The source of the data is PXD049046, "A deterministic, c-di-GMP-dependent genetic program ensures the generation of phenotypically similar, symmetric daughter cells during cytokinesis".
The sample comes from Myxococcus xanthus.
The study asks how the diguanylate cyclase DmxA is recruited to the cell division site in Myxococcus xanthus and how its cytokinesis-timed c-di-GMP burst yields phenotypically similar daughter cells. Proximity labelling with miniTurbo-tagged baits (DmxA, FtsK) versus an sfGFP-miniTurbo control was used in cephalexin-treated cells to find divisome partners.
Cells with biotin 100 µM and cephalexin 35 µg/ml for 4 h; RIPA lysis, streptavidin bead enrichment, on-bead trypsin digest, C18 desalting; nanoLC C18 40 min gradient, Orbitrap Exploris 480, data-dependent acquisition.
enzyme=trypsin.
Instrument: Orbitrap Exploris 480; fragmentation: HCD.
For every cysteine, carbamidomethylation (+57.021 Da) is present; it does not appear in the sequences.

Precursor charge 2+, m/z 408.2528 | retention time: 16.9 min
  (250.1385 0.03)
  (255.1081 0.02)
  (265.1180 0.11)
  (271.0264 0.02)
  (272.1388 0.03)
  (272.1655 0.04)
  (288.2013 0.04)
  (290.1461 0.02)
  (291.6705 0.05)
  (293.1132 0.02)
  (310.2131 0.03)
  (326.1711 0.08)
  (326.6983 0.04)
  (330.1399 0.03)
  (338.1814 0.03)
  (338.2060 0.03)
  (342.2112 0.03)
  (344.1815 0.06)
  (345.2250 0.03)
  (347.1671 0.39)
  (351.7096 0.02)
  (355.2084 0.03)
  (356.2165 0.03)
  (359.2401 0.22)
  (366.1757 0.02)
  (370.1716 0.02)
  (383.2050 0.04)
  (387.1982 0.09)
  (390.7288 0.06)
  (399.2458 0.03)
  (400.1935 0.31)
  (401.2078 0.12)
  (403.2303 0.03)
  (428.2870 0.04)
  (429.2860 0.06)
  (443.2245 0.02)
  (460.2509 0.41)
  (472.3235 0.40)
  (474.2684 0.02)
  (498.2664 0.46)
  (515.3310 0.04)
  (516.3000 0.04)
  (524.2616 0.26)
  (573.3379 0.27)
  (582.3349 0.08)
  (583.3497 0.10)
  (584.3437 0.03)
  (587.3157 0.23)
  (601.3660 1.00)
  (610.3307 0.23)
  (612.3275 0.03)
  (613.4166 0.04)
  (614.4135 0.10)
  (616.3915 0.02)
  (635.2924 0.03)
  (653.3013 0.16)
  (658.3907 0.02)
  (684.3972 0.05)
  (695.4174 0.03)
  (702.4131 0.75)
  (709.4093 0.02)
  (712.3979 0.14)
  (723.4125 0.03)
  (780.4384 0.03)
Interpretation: LTELLAR
P(correct): 90%
Modifications: none
Calculated monoisotopic mass: 814.4913 Da
Error: -0.3 ppm
Bonds covered: 4 of 6
Measured neutral mass: 814.491 Da
Fragment annotation: 601.3660 = y5, 702.4131 = y6, 472.3235 = y4, 359.2401 = y3, 583.3497 = y5-H2O, 326.1711 = b3-H2O, 344.1815 = b3, 684.3972 = y6-H2O, 338.2060 = internal ELL-H2O, 342.2112 = y3-NH3, 584.3437 = y5-NH3, 399.2458 = precursor-H2O++, 356.2165 = internal ELL, 351.7096 = y6++